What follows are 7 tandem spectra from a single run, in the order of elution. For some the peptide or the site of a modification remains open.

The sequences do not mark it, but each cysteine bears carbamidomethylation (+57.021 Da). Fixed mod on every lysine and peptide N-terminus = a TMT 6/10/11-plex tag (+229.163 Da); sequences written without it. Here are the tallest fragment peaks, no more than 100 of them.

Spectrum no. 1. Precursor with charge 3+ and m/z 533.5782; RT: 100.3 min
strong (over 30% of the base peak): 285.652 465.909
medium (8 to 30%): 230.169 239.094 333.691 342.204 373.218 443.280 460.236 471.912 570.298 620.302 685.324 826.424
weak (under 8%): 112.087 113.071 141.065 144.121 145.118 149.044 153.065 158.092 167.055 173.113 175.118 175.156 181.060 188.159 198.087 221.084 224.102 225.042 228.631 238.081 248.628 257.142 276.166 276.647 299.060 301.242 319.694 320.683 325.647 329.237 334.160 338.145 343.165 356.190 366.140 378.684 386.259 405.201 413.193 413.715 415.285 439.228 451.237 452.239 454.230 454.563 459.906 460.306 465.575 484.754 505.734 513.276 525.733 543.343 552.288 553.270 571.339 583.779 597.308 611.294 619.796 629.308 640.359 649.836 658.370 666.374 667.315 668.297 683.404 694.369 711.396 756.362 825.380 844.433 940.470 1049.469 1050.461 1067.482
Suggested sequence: none found

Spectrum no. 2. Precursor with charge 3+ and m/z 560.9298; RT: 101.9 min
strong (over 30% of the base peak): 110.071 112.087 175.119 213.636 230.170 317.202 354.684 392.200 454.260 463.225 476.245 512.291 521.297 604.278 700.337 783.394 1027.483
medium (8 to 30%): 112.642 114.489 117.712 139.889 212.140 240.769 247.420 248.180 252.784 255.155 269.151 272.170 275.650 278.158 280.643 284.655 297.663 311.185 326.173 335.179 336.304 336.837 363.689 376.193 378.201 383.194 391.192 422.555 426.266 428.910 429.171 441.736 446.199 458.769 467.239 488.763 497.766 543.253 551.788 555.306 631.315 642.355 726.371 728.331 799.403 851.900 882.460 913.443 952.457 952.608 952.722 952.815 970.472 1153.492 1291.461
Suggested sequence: SHTGGGGVS[Phospho]APSSNR at M+1
Certainty: 99%
Fragment matches:
b(7)++: 392.20
b(9)-H3PO4++: 476.25
y(1): 175.12
b(2): 454.26
cleaved tag: 230.17
H immonium: 110.07
b(1): 317.20
y(7)-H3PO4: 700.34
R-NH3 immonium: 112.09
y(4): 463.23
b(7): 783.39
b(6)-H2O++: 354.68
y(12)-H3PO4: 1027.48
a(2): 426.27
y(5)++: 280.64
b(5)++: 335.18
b(4)-H2O++: 297.66
b(6): 726.37
y(8)-H3PO4: 799.40
y(5)-NH3: 543.25
b(6)++: 363.69
b(7)-H2O++: 383.19
y(6): 631.32
b(8): 882.46
b(5)-H2O++: 326.17
b(3): 555.31
y(11)-H3PO4: 970.47
b(3)-H2O++: 269.15
y(10)-H3PO4: 913.44
y(4)-NH3: 446.20
y(3): 376.19
b(8)++: 441.74
b(3)++: 278.16

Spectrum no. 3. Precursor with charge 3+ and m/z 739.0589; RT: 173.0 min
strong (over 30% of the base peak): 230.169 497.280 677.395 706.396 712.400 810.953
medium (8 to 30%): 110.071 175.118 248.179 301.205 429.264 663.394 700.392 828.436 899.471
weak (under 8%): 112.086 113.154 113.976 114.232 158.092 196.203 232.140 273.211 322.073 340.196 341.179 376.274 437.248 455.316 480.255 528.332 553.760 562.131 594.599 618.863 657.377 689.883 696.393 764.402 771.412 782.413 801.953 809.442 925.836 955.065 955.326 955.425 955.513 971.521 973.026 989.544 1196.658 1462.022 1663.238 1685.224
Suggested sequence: AQVEGGGAPKPST[Phospho]PPAGR
Certainty: 85%
Not ruled out: AQVEGGGAPKPS[Phospho]TPPAGR [10%]
Fragment matches for the first candidate:
y(5): 497.28
b(13)-H3PO4++: 810.95
cleaved tag: 230.17
b(10)++: 677.40
precursor-H3PO4+++: 706.40
b(8): 899.47
y(1): 175.12
b(2): 429.26
b(1): 301.21
b(7): 828.44
b(3): 528.33
R-NH3 immonium: 112.09
y(5)-NH3: 480.26
b(4): 657.38
b(6): 771.41
a(1): 273.21
y(2): 232.14
int. PK: 455.32
y(8)-H3PO4: 764.40
y(1)-NH3: 158.09

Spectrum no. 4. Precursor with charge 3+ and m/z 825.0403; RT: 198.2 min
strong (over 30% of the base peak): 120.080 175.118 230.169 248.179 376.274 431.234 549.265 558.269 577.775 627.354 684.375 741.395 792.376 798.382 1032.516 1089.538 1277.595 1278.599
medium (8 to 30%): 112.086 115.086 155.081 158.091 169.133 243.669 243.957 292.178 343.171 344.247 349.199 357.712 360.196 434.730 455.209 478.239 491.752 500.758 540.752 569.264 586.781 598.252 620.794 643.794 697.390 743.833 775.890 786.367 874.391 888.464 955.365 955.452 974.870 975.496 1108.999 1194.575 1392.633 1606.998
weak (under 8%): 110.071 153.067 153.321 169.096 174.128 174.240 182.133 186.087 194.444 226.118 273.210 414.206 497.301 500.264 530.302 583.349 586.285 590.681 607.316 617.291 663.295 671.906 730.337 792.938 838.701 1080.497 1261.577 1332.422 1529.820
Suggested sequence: RQS[Phospho]NNGNDGMGGSFGGPVAGGAR at M+1
Certainty: 99%
Fragment matches:
b(8)-H3PO4++: 549.27
y(9): 741.40
y(13): 1089.54
cleaved tag: 230.17
y(15) M+1: 1278.60
y(1): 175.12
y(15): 1277.60
b(9)-H3PO4++: 577.78
F immonium: 120.08
y(7): 627.35
y(8): 684.38
y(5): 431.23
y(12): 1032.52
y(11): 975.50
b(4)-H3PO4++: 349.20
R-NH3 immonium: 112.09
b(8)++: 598.25
y(4): 360.20
y(10): 888.46
y(4)-NH3: 343.17
y(1)-NH3: 158.09
b(6)-H3PO4++: 434.73
b(7)-H3PO4++: 491.75
b(5)++: 455.21
b(16)-H3PO4++: 874.39
int. GP: 155.08
y(16): 1392.63
b(3)-H3PO4++: 292.18
b(13)-H3PO4++: 743.83
b(4)-H3PO4: 697.39
y(5)-NH3: 414.21
b(3)-H3PO4: 583.35
y(6): 530.30
int. AGG: 186.09
b(2)-NH3: 497.30

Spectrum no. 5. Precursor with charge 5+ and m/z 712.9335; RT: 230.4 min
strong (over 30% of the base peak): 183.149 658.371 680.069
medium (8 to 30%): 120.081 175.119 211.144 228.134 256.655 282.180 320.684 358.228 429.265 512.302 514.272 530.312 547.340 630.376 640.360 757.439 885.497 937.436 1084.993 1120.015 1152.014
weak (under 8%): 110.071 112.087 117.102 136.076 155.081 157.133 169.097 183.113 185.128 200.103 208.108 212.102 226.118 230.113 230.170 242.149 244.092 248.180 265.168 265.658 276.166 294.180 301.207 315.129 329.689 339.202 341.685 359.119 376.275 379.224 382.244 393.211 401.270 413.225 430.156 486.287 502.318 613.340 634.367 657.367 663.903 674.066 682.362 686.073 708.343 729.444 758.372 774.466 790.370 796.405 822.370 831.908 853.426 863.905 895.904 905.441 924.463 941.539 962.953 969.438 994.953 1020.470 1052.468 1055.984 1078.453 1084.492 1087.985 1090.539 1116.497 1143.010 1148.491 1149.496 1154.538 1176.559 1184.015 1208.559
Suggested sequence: no peptide assigned

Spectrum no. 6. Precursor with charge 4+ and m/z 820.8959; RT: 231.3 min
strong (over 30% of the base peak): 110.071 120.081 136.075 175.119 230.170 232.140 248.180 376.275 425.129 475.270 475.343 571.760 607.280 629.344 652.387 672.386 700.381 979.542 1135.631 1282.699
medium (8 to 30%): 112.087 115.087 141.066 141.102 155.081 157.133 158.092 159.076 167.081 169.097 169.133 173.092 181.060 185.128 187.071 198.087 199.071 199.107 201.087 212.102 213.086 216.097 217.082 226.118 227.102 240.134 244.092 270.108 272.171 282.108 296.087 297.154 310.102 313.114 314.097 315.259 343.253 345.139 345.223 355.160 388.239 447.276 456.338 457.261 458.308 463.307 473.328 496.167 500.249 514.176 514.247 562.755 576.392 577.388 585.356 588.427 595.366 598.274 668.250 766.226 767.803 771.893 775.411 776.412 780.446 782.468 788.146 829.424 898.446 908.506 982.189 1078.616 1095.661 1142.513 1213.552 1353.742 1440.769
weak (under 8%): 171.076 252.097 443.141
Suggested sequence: GTSPGAES[Phospho]EDALATDQSAFGVAQQGHLLGR at M+1
Certainty: 99%
Fragment matches:
b(6): 700.38
b(3): 475.27
cleaved tag: 230.17
y(9): 979.54
y(11): 1135.63
b(5): 629.34
y(12): 1282.70
H immonium: 110.07
y(2): 232.14
a(6): 672.39
y(1): 175.12
F immonium: 120.08
y(6): 652.39
b(7): 829.42
y(8): 908.51
y(3): 345.22
y(7): 780.45
int. PGA: 226.12
y(4): 458.31
b(10)-H3PO4: 1142.51
int. TD-H2O: 199.07
int. PG: 155.08
y(13): 1353.74
b(11)-H3PO4: 1213.55
R-NH3 immonium: 112.09
y(14): 1440.77
int. AT: 173.09
int. DQ: 244.09
y(10): 1078.62
b(8)-H3PO4: 898.45
b(2): 388.24
int. QS-H2O: 198.09
int. SA: 159.08
b(3)-H2O: 457.26
int. PGAE: 355.16
int. DA: 187.07
int. AE: 201.09
y(5): 595.37
int. AL: 185.13
int. TDQ: 345.14
int. SA-H2O: 141.07
int. TD: 217.08
int. AL-CO: 157.13
a(3): 447.28
int. QS: 216.10
y(1)-NH3: 158.09

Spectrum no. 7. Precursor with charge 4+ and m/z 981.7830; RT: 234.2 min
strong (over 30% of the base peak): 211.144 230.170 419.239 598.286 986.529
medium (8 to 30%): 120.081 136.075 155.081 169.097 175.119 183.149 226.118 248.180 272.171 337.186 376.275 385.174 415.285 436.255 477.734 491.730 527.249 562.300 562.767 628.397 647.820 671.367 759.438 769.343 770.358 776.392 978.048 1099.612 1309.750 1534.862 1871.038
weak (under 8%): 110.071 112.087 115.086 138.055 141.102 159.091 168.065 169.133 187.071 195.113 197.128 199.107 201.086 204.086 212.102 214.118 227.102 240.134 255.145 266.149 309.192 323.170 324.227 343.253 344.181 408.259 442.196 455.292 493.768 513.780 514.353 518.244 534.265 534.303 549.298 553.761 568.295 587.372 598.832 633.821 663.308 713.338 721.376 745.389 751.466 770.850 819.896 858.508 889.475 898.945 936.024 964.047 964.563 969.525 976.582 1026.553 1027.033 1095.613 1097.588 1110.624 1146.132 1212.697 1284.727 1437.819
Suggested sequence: RS[Phospho]TN[Deamidated]GGVAAAVMNVGKPPAAPGAPLIPILEDFPR at M+1
Certainty: 90%
Fragment matches:
y(8): 986.53
b(10)++: 598.29
cleaved tag: 230.17
int. PL: 211.14
y(3): 419.24
b(9)++: 562.77
int. PL-CO: 183.15
b(8)++: 527.25
y(11): 1309.75
b(11)++: 647.82
b(4)-H3PO4: 671.37
b(4): 769.34
y(14): 1534.86
int. APG: 226.12
int. PPAA: 337.19
y(1): 175.12
b(13)++: 770.36
y(6): 776.39
b(16)-H3PO4++: 978.05
F immonium: 120.08
int. PG: 155.08
b(4)++: 385.17
int. GK: 415.29
y(18): 1871.04
y(2): 272.17
b(7)++: 491.73
y(9): 1099.61
int. PA: 169.10
int. PGAPL: 436.26
int. NVGK: 628.40
y(8)++: 493.77
y(18)++: 936.02
b(16)++: 1027.03
b(10)-H3PO4++: 549.30
y(2)-NH3: 255.15
int. PLI: 324.23
b(20)-H3PO4++: 1146.13
y(4): 534.27
y(7): 889.48
int. PA-CO: 141.10
b(9)-H3PO4++: 513.78
b(12)++: 713.34
y(5): 663.31
int. PPA: 266.15
b(10)-H3PO4: 1097.59
b(19)-H3PO4++: 1110.62
b(14)++: 819.90
b(8)-H2O++: 518.24
int. PAA: 240.13
b(9)-H2O++: 553.76
b(2)-H3PO4: 455.29
int. VGK: 514.35
int. PGAP: 323.17
b(6)++: 442.20
b(13)-H3PO4++: 721.38
y(13): 1437.82
int. PP: 195.11
b(9)-H3PO4: 1026.55
y(10): 1212.70
b(11)-H3PO4++: 598.83
int. PILED: 568.30
int. NV: 214.12
R-NH3 immonium: 112.09

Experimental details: Derived from Chlamydomonas reinhardtii. Conditions of this sample: method: TMT 6-plex, Q Exactive Plus. Protease used: trypsin. The experiment used HCD for fragmentation.